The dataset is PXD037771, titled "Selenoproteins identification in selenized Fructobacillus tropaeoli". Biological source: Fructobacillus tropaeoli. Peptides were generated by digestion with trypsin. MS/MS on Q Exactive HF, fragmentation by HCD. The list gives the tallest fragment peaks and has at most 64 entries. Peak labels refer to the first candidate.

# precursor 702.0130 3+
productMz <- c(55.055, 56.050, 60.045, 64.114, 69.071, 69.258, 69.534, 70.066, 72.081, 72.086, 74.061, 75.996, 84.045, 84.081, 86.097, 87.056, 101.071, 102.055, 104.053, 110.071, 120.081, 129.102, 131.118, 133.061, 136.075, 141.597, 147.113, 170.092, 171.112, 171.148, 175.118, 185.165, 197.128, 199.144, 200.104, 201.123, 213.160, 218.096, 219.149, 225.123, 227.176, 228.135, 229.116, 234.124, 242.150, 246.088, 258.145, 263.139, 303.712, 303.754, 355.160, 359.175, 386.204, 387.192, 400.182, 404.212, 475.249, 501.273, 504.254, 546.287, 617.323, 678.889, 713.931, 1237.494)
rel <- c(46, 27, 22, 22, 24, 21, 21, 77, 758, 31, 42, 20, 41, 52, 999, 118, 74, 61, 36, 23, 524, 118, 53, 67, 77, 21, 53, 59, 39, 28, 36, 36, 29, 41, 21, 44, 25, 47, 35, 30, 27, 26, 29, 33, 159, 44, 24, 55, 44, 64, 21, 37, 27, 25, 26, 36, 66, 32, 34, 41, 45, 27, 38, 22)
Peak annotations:
y1 +K	147.11
y1^2	74.06
y3 +QE	404.21
y4 +A	475.25
y5 +A	546.29
y6 +A	617.32
b2 +LQ	242.15
y1-H2O	129.10
y2-H2O	258.15
y3-H2O	386.20
b2-NH3	225.12
int. AQ	200.10
int. VE-CO	201.12
int. IN	228.14
int. VE	229.12
int. INGD	400.18
immonium V	72.08
immonium E-H2O	84.05
immonium K-NH3	84.08
immonium L/I	86.10
immonium N	87.06
immonium Q	101.07
immonium E	102.06
immonium F	120.08
Interpretation: LQINGDELNFVEDAAAQEK
Confidence in the match: probable, 90%
Lower-ranked matches: none found
Modifications: none
Calculated monoisotopic mass: 2103.0120 Da
Matched intensity: 70%
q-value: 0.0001
Taxon: Fructobacillus tropaeoli